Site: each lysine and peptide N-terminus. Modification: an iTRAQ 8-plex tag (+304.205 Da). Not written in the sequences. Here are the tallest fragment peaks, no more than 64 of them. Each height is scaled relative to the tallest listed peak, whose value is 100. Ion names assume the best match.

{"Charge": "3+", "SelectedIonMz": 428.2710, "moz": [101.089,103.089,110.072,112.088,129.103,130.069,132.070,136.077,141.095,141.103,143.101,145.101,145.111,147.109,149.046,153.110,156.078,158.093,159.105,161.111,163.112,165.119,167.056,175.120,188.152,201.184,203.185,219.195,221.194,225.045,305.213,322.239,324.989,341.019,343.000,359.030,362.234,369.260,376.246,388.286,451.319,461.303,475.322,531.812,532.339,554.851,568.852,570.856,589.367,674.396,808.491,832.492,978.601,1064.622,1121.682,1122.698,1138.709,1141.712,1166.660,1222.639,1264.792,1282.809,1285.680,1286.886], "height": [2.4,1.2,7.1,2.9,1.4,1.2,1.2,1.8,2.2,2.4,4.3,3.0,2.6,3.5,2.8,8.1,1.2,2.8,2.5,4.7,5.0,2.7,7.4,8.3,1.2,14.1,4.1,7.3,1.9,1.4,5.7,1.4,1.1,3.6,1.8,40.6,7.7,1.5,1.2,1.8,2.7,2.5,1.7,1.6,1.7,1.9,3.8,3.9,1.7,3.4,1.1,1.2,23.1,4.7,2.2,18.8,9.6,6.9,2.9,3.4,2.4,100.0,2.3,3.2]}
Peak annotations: 175.120 (y1 +R) | 376.246 (y4 2+ +GSK) | 808.491 (y5 +G) | 362.234 (b1 +G) | 475.322 (b2 +L) | 532.339 (b3 +G) | 589.367 (b4 +G) | 554.851 (b6 2+ +SK) | 158.093 (y1-NH3) | 1282.809 (precursor) | 112.088 (imm R-NH3) | 305.213 (whole tag)
Peptide: GLGGSKR
Match confidence: fair
Observed mass: 1281.791 Da

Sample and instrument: Sample organism: Homo sapiens. Recorded for this sample: material: wound scraping; clinical group: neuropathic diabetic foot ulcer. The protease here was trypsin. Note that the instrument was Q Exactive. Peaks come from MaxQuant's processed lists, in which most multiply charged fragments are given as 1+.